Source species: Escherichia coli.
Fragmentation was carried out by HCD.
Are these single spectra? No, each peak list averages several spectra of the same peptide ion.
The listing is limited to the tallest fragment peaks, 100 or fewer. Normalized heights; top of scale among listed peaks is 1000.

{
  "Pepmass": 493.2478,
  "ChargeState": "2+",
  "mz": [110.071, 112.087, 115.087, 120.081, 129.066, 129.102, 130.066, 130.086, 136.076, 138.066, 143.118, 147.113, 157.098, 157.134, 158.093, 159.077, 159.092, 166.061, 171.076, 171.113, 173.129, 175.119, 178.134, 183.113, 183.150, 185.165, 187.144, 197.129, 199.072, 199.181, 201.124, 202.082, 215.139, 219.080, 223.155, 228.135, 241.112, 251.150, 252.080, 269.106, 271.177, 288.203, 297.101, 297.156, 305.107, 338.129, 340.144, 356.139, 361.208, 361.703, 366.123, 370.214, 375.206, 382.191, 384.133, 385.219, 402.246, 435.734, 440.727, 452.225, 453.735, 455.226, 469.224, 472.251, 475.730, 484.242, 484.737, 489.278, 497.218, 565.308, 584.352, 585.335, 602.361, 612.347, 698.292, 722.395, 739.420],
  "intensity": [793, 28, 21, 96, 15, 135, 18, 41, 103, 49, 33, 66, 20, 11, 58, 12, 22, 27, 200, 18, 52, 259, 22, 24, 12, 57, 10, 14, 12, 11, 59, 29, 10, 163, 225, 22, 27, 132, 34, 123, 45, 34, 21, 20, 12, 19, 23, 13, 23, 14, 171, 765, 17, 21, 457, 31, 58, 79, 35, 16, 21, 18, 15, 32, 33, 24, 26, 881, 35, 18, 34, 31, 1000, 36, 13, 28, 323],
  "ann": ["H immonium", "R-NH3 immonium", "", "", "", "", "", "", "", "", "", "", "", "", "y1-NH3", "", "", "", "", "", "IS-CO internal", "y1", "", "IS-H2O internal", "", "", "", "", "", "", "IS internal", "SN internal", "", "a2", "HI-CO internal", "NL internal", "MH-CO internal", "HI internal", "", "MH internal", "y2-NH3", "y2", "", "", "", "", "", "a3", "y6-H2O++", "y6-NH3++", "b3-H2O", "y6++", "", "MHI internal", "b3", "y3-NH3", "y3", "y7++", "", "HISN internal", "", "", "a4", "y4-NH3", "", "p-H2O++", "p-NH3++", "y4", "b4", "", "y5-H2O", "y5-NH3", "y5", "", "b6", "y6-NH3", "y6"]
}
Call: DMHISNLR (0.99)
Modifications: none; Intensity explained: 82%; Bonds covered: 7 of 7